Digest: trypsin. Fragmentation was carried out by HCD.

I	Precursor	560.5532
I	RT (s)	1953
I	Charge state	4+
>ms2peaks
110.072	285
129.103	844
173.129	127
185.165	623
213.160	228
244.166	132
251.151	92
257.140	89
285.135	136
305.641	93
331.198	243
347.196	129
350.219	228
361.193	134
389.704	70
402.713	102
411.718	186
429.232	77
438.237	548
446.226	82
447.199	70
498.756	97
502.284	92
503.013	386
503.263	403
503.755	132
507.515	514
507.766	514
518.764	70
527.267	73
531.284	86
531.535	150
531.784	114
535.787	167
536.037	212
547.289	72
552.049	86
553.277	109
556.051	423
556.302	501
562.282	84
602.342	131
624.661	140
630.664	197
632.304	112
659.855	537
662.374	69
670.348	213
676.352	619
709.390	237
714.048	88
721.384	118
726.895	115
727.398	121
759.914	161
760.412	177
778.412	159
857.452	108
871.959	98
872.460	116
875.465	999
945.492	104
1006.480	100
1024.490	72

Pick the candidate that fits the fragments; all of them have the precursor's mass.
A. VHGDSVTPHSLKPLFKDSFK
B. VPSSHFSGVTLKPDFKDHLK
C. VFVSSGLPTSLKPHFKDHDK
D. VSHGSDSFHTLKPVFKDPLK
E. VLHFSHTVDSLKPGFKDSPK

VLHFSHTVDSLKPGFKDSPK, candidate E.

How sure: very strong, 99%
Marked peaks: 875.465 [y8], 129.103 [y1-H2O], 185.165 [a2], 676.352 [y18³⁺], 438.237 [y8²⁺], 659.855 [y12²⁺], 507.515 [y18⁴⁺], 507.766 [y18⁴⁺ 13C], 556.302 [precursor-NH3⁴⁺], 556.051 [precursor-H2O⁴⁺], 110.072 [immonium H], 331.198 [y3], 709.390 [y13²⁺], 213.160 [b2], 350.219 [b3], 536.037 [y19⁴⁺ 13C], 630.664 [y17³⁺], 411.718 [b7²⁺], 760.412 [b14²⁺ 13C], 535.787 [y19⁴⁺], 759.914 [b14²⁺], 778.412 [y7], 285.135 [internal HF], 361.193 [b6²⁺], 244.166 [y2], 602.342 [y11²⁺], 721.384 [b6], 872.460 [y16²⁺ 13C], 632.304 [internal PGFKDS], 553.277 [b10-H2O²⁺], 857.452 [y8-H2O], 945.492 [y17²⁺], 402.713 [b7-H2O²⁺], 871.959 [y16²⁺], 502.284 [y9²⁺], 251.151 [internal LH], 257.140 [internal HF-CO], 714.048 [y19³⁺], 562.282 [b10²⁺], 446.226 [y4], 429.232 [y8-H2O²⁺], 518.764 [b9²⁺]